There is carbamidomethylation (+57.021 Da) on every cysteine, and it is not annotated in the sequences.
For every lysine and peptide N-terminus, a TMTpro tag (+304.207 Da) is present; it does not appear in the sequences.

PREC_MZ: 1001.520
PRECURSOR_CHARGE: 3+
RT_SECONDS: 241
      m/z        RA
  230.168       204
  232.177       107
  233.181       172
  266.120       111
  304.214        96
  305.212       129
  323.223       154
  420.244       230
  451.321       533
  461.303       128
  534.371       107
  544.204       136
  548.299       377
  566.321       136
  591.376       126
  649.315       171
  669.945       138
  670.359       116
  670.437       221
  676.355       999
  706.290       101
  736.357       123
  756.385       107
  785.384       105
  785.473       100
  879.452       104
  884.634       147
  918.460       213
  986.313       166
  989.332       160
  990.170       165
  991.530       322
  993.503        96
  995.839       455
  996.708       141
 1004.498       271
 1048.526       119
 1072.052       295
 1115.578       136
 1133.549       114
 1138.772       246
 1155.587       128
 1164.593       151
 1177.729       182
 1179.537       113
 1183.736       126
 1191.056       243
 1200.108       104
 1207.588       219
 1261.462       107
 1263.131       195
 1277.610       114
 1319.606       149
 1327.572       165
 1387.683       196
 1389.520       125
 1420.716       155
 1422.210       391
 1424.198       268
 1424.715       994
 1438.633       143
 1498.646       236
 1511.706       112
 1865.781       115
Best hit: DQQPSGSEGEDDDAEAALKK (confidence 90%)
Elemental formula: C107[13C]21H207N27[15N]6O48
Calculated monoisotopic mass: 3001.5298 Da
Backbone bonds with an ion: 13 of 19
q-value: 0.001
From protein: THUMP domain-containing protein 1 (THUMPD1, Q9NXG2)
Organism: Homo sapiens
Stretches of unproven order: G6-S7, G9-E10, A14-E15, L18-K19
Labelled peaks: 676.355 -> b3+, 451.321 -> y1+, 995.839 -> p-NH3+++, 548.299 -> b2+, 991.530 -> y13-NH3++, 1072.052 -> y15++, 1004.498 -> b7+, 1138.772 -> y5+, 420.244 -> b1+, 1319.606 -> b10+, 996.708 -> y3+, 669.945 -> y7++, 1115.578 -> y16++, 1155.587 -> y17-NH3++, 1133.549 -> b8+, 534.371 -> y4++, 756.385 -> b4-NH3+

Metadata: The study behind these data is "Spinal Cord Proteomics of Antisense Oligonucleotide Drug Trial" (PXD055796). In terms of species, the sample is from Homo sapiens. Sample details: run type: fraction series; material: spinal cord tissue; extract: high-pH reversed-phase peptide fraction; fraction: 43. The protein sample was treated with trypsin for digestion. Mass spectrometer: Orbitrap Astral. Fragmentation method: HCD.